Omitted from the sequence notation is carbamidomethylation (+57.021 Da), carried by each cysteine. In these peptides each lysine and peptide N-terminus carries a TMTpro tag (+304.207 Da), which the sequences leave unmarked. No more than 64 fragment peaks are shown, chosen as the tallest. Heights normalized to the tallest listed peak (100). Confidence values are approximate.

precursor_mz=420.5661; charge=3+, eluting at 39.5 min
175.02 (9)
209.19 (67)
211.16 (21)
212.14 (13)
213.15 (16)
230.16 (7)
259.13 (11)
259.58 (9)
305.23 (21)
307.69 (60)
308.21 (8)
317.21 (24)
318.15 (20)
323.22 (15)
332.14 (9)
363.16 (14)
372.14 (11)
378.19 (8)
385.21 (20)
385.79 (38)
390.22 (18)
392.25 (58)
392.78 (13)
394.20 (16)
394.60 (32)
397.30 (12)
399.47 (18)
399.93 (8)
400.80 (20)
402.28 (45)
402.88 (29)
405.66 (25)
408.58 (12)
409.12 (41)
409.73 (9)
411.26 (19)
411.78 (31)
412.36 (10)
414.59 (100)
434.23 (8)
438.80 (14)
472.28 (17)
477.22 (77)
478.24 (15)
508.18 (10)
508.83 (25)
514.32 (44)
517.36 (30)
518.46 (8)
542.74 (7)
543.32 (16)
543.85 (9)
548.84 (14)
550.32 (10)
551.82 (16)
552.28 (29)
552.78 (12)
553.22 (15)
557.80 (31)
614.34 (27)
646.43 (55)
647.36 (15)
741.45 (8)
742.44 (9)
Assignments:
m/z 317.21: y3
m/z 477.22: y4
m/z 614.34: y5
m/z 307.69: y5^2+
m/z 372.14: y6^2+
m/z 517.36: b2
m/z 646.43: b3
m/z 392.25: b4^2+
m/z 472.28: b5^2+
m/z 543.32: b7^2+
m/z 230.16: y4-H2O^2+
m/z 414.59: precursor-H2O^3+
m/z 478.24: y4 isotope
m/z 518.46: b2 isotope
m/z 647.36: b3 isotope
Peptide call: LVEHCAAR
Conf.: 99%
Formula: C47[13C]7H91N15[15N]2O15S
Calculated monoisotopic mass: 1258.6777 Da
Matched intensity: 36%
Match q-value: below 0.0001
Observed mass: 1258.676 Da
Order not shown by the fragments: L1-V2

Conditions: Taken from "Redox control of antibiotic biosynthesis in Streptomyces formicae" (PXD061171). Sampled organism(s): Streptomyces formicae. Protease for the digest: trypsin. Mass spectrometer: Orbitrap Eclipse. Fragmentation method: CID. Fragment m/z values are accurate only to about 0.5.